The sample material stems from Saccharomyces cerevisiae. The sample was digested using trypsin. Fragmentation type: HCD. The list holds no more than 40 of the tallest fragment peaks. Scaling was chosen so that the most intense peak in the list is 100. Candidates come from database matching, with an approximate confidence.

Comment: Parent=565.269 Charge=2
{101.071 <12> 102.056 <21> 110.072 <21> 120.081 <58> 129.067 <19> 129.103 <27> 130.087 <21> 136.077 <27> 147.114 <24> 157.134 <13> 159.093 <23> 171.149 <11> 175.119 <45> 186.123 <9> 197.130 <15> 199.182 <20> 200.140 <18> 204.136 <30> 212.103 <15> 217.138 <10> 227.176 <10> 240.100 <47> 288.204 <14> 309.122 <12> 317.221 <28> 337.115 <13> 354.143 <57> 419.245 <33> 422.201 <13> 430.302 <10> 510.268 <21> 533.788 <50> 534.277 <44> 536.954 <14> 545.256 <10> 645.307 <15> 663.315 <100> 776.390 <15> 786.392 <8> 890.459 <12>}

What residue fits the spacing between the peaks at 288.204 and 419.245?
Peak-to-peak difference 131.041; matches methionine (M), residue mass 131.040.

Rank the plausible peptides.
(pyro)-QQNIEDMLR
ID confidence: 90%

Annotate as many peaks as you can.
* 101.071 = imm. Q
* 102.056 = imm. E
* 175.119 = y1
* 212.103 = a2
* 240.100 = b2
* 288.204 = y2
* 337.115 = b3-NH3
* 354.143 = b3
* 419.245 = y3
* 534.277 = y4
* 645.307 = y5-H2O
* 663.315 = y5
* 776.390 = y6

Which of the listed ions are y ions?
y1, y2, y3, y4, y5 and y6.

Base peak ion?
Identity of m/z 663.315: y5 - the last 5 residues (EDMLR), charge 1+.

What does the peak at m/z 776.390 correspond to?
At m/z 776.390 the ion is y6, which denotes the last 6 residues (IEDMLR), charge 1+.